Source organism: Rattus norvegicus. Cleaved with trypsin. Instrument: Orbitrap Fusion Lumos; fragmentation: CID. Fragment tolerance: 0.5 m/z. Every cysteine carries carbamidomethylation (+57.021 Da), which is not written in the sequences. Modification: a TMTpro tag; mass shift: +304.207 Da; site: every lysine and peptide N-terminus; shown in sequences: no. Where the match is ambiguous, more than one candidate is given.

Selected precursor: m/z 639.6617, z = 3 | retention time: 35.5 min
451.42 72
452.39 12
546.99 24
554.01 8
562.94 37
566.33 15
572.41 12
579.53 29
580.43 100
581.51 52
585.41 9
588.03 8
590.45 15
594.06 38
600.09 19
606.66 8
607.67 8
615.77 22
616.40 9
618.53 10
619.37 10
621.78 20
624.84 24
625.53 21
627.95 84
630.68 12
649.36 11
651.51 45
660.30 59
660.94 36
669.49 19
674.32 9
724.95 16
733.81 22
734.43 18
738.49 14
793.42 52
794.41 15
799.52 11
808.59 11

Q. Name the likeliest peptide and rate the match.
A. ADSAGSPDSSSAEK
Certainty: confident, 99%

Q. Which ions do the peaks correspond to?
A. y(1)+ (451.42); y(2)+ (580.43); y(3)+ (651.51); y(4)+ (738.49); y(8)++ (562.94); y(9)++ (606.66); b(4)+ (649.36); b(6)+ (793.42); b(9)++ (546.99); b(10)++ (590.45); b(12)++ (669.49); b(13)++ (733.81); y(1)+ M+1 (452.39); b(6)+ M+1 (794.41)

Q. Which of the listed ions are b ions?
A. b4, b6, b9, b10, b12 and b13.

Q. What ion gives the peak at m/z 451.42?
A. At m/z 451.42 the ion is y(1)+, which denotes the last residue (K), charge 1+.

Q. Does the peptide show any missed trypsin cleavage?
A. It has none.

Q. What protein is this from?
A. A-kinase anchoring protein 9 (Akap9, A0A0G2K548), residues 66 to 79.